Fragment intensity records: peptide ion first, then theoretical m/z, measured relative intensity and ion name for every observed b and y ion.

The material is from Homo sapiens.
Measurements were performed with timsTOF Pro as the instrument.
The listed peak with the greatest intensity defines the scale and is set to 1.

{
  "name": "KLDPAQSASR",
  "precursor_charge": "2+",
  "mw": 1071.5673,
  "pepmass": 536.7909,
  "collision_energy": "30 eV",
  "peaks": [[333.188, 0.21, "y3+"], [357.213, 0.19, "b3+"], [420.220, 0.23, "y4+"], [525.303, 0.25, "b5+"], [548.279, 0.24, "y5+"], [619.316, 0.13, "y6+"], [653.362, 0.15, "b6+"], [716.369, 1.00, "y7+"], [831.396, 0.30, "y8+"], [944.480, 0.07, "y9+"]]
}

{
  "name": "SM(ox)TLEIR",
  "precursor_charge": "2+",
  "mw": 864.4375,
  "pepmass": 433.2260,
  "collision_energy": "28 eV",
  "peaks": [[235.075, 0.49, "b2+"], [288.203, 0.36, "y2+"], [417.246, 0.27, "y3+"], [530.330, 0.53, "y4+"], [631.377, 1.00, "y5+"]]
}

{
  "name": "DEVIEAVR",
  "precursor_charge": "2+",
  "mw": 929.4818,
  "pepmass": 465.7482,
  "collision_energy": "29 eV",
  "peaks": [[245.077, 0.22, "b2+"], [274.187, 0.17, "y2+"], [344.145, 0.10, "b3+"], [345.224, 0.31, "y3+"], [457.229, 0.08, "b4+"], [474.267, 0.65, "y4+"], [587.351, 1.00, "y5+"], [686.420, 0.61, "y6+"], [815.462, 0.08, "y7+"]]
}

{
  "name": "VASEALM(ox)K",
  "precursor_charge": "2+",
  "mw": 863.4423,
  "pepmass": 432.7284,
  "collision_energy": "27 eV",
  "peaks": [[294.148, 0.25, "y2+"], [407.232, 0.61, "y3+"], [478.269, 0.54, "y4+"], [607.312, 0.55, "y5+"], [694.344, 0.85, "y6+"], [718.344, 1.00, "b7+"], [765.381, 0.69, "y7+"]]
}

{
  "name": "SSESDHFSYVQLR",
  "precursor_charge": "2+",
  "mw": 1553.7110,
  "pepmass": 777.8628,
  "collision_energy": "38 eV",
  "peaks": [[515.330, 0.17, "y4+"], [643.232, 1.00, "b6+"], [765.425, 0.40, "y6+"], [790.300, 0.45, "b7+"], [877.332, 0.55, "b8+"], [912.494, 0.45, "y7+"], [1040.396, 0.46, "b9+"], [1049.553, 0.41, "y8+"], [1164.580, 0.23, "y9+"]]
}

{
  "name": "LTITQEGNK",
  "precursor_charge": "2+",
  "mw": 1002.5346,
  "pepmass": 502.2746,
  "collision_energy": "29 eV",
  "peaks": [[261.156, 0.20, "y2+"], [318.177, 0.31, "y3+"], [447.220, 0.64, "y4+"], [557.329, 0.12, "b5+"], [575.278, 0.36, "y5+"], [676.326, 1.00, "y6+"], [686.372, 0.15, "b6+"], [789.410, 0.87, "y7+"], [857.436, 0.11, "b8+"], [890.458, 0.53, "y8+"]]
}

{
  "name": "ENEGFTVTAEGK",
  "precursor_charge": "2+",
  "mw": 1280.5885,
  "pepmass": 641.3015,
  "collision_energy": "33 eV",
  "peaks": [[244.093, 0.39, "b2+"], [333.177, 0.34, "y3+"], [373.135, 0.27, "b3+"], [404.214, 0.20, "y4+"], [430.157, 0.11, "b4+"], [505.262, 1.00, "y5+"], [577.225, 0.20, "b5+"], [604.330, 0.80, "y6+"], [705.378, 0.82, "y7+"], [852.446, 0.22, "y8+"], [909.468, 0.47, "y9+"], [1038.510, 0.35, "y10+"], [1152.553, 0.12, "y11+"]]
}

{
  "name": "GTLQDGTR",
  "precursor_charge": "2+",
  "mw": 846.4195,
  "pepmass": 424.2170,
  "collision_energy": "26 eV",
  "peaks": [[276.167, 0.07, "y2+"], [333.188, 0.35, "y3+"], [448.215, 0.20, "y4+"], [515.246, 0.05, "b5+"], [576.274, 1.00, "y5+"], [673.315, 0.05, "b7+"], [689.358, 0.92, "y6+"], [790.405, 0.06, "y7+"]]
}

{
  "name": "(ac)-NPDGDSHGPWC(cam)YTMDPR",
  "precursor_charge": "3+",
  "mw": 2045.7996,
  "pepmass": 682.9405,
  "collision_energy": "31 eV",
  "peaks": [[619.287, 0.67, "y5+"], [633.236, 0.15, "b11++"], [765.280, 1.00, "b7+"], [765.291, 0.53, "b13++"], [782.350, 0.73, "y6+"], [811.330, 0.57, "y13++"]]
}

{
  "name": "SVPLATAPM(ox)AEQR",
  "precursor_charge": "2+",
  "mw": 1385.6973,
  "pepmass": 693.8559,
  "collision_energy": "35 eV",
  "peaks": [[650.293, 0.15, "y5+"], [747.345, 0.98, "y6+"], [818.383, 1.00, "y7+"], [919.430, 0.63, "y8+"], [990.467, 0.28, "y9+"], [1200.604, 0.57, "y11+"]]
}

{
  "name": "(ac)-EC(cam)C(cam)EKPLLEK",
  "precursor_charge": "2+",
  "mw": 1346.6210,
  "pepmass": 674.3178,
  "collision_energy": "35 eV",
  "peaks": [[276.155, 0.49, "y2+"], [332.091, 1.00, "b2+"], [389.239, 0.88, "y3+"], [599.376, 0.39, "y5+"], [621.164, 0.69, "b4+"], [727.471, 0.47, "y6+"], [846.312, 0.44, "b6+"], [856.514, 0.36, "y7+"], [959.396, 0.43, "b7+"], [1016.544, 0.32, "y8+"], [1072.480, 0.21, "b8+"], [1176.575, 0.66, "y9+"], [1201.523, 0.30, "b9+"]]
}

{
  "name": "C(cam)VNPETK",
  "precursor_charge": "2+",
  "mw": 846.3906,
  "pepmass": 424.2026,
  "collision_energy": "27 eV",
  "peaks": [[248.160, 1.00, "y2+"], [374.149, 0.57, "b3+"], [471.202, 0.95, "b4+"], [474.256, 0.90, "y4+"], [588.299, 0.87, "y5+"], [687.367, 0.35, "y6+"], [701.292, 0.60, "b6+"]]
}